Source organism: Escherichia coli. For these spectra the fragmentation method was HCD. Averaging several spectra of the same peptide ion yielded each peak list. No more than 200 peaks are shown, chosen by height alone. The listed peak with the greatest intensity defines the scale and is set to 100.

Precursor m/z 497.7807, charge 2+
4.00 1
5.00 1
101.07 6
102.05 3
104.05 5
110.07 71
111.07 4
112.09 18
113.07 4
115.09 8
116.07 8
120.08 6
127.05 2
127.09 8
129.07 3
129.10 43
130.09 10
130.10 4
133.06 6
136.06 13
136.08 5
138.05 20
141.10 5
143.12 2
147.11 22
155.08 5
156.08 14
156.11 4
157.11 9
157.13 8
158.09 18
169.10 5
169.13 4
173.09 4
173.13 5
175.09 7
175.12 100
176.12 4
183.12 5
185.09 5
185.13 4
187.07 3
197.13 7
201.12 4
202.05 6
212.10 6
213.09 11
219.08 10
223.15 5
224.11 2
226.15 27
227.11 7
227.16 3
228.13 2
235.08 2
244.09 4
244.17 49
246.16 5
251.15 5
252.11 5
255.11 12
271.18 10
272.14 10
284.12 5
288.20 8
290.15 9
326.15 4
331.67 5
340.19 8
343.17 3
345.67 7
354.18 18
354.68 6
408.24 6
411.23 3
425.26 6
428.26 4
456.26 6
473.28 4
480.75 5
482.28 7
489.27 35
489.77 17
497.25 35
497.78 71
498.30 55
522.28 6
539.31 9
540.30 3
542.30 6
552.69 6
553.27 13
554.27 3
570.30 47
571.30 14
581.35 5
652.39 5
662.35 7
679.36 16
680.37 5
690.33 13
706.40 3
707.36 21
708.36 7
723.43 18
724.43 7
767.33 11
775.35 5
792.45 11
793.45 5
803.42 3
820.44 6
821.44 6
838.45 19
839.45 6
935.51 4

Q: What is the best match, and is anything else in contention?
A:
1. RDAINHIR - 0.99

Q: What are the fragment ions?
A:
110.07 → imm(H)
111.07 → imm(H) M+1
112.09 → imm(R-NH3)
157.11 → y(1)-H2O
157.13 → int AI-CO
158.09 → y(1)-NH3
175.12 → y(1)
176.12 → y(1) M+1
185.13 → int AI
187.07 → int DA
223.15 → int HI-CO
224.11 → int NH-CO
228.13 → int IN
251.15 → int HI
252.11 → int NH
255.11 → b(2)-NH3
271.18 → y(2)-NH3
272.14 → b(2)
288.20 → y(2)
326.15 → b(3)-NH3
343.17 → b(3)
345.67 → b(6)-NH3^2
354.18 → b(6)^2
354.68 → b(6)^2 M+1
408.24 → y(3)-NH3
425.26 → y(3)
428.26 → a(4)
456.26 → b(4)
489.27 → precursor-NH3^2
489.77 → precursor-NH3^2 M+1
497.78 → precursor^2
522.28 → y(4)-NH3
539.31 → y(4)
540.30 → y(4) M+1
542.30 → a(5)
553.27 → b(5)-NH3
554.27 → b(5)-NH3 M+1
570.30 → b(5)
571.30 → b(5) M+1
652.39 → y(5)
679.36 → a(6)
680.37 → a(6) M+1
690.33 → b(6)-NH3
706.40 → y(6)-NH3
707.36 → b(6)
708.36 → b(6) M+1
723.43 → y(6)
724.43 → y(6) M+1
792.45 → a(7)
793.45 → a(7) M+1
803.42 → b(7)-NH3
820.44 → b(7)
821.44 → b(7) M+1
838.45 → y(7)
839.45 → y(7) M+1

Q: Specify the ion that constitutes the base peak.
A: It is y(1) at m/z 175.12: the last residue (R), charge 1+.

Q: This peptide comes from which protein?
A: Cell division protein FtsX (ftsX, P0AC30), residues 4 to 11.

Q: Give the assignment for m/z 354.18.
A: Peak at m/z 354.18, assigned b(6)^2: the first 6 residues (RDAINH), charge 2+.